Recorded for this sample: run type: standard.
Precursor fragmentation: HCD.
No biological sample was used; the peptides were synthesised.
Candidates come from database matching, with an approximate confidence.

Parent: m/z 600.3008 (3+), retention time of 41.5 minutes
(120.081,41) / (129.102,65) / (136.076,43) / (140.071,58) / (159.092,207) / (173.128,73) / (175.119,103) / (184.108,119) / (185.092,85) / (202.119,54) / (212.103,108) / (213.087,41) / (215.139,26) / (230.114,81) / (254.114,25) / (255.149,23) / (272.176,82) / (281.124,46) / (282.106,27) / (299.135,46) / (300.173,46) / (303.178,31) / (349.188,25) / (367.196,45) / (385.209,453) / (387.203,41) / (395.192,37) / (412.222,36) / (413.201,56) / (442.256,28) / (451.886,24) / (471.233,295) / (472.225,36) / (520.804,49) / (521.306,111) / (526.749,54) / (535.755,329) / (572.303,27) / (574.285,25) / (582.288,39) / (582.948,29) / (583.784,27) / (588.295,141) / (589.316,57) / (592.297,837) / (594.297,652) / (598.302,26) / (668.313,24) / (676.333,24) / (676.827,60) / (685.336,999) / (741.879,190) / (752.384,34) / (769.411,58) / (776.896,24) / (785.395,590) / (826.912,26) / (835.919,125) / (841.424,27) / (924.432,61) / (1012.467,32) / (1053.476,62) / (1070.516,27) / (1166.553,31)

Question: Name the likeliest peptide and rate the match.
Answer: QTSLWLEGDYFRQR
Probability correct: 0.99

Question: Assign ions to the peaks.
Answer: 120.081 Imm-F | 136.076 Imm-Y | 159.092 Imm-W | 175.119 y1 | 202.119 a2 | 212.103 b2-H2O | 213.087 b2-NH3 | 230.114 b2 | 272.176 LW-CO internal | 299.135 b3-H2O | 300.173 LW internal | 303.178 y2 | 385.209 y5(2+) | 387.203 SLW internal | 412.222 b4-H2O | 413.201 b4-NH3 | 442.256 y3-NH3 | 471.233 y7(2+) | 526.749 y8-H2O(2+) | 535.755 y8(2+) | 583.784 y9-NH3(2+) | 589.316 y4-NH3 | 592.297 y9(2+) | 594.297 precursor-H2O(3+) | 598.302 b5-H2O | 676.333 y10-H2O(2+) | 676.827 y10-NH3(2+) | 685.336 y10(2+) | 741.879 y11(2+) | 752.384 y5-NH3 | 769.411 y5 | 785.395 y12(2+) | 826.912 y13-H2O(2+) | 835.919 y13(2+) | 924.432 y7-NH3 | 1012.467 b9-H2O | 1053.476 y8-NH3 | 1166.553 y9-NH3

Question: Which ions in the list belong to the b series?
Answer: b2.